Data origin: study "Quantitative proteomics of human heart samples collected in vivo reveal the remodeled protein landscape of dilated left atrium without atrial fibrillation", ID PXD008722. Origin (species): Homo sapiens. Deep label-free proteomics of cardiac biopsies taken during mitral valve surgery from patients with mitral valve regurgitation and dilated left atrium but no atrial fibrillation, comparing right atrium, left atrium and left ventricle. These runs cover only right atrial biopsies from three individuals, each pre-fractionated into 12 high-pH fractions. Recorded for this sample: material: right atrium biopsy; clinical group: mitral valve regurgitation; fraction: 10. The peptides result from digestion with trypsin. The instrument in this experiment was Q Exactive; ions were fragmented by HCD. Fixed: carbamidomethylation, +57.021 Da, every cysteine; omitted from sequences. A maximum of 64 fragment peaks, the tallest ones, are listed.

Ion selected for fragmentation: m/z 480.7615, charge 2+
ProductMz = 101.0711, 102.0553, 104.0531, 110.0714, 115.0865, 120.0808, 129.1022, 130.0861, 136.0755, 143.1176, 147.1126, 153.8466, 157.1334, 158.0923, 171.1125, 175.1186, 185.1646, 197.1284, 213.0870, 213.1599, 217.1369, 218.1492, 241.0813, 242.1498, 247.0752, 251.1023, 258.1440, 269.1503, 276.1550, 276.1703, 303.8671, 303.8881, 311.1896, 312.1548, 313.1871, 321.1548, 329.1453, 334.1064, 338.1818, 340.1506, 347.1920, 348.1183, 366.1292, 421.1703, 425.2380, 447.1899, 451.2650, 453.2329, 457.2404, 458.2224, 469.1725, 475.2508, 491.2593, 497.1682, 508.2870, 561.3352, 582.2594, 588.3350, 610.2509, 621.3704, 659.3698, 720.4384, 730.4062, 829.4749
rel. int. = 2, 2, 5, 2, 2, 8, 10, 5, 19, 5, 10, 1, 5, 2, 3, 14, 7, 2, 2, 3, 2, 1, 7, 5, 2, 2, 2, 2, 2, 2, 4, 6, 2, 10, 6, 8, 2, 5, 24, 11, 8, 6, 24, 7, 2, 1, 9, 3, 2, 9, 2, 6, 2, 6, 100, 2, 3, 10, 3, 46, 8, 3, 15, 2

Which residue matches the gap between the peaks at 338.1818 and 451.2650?
The residue matching the gap of 113.0832 is leucine or isoleucine (L/I), residue mass 113.0841.

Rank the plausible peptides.
[-17.0265]-QEVLGLYR
Confidence: 99%

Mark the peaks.
175.1186 is y1, 338.1818 is y2, 451.2650 is y3, 508.2870 is y4, 621.3704 is y5, 311.1896 is y5^2, 720.4384 is y6, 241.0813 is b2, 340.1506 is b3, 453.2329 is b4, 158.0923 is y1-17, 321.1548 is y2-17, 491.2593 is y4-17, 213.0870 is a2, 312.1548 is a3, 425.2380 is a4, 143.1176 is int. LG-28, 171.1125 is int. LG, 185.1646 is int. VL-28, 213.1599 is int. VL, 101.0711 is Imm-Q, 102.0553 is Imm-E, 136.0755 is Imm-Y
Likely co-fragmented peptide: YSDMIVAAIQAEK, 3+, precursor 480.25. Ions: 147.1126 is y1, 251.1023 is b2, 276.1550 is y2, 347.1920 is y3, 366.1292 is b3, 475.2508 is y4, 497.1682 is b4, 588.3350 is y5, 610.2509 is b5, 659.3698 is y6, 730.4062 is y7, 829.4749 is y8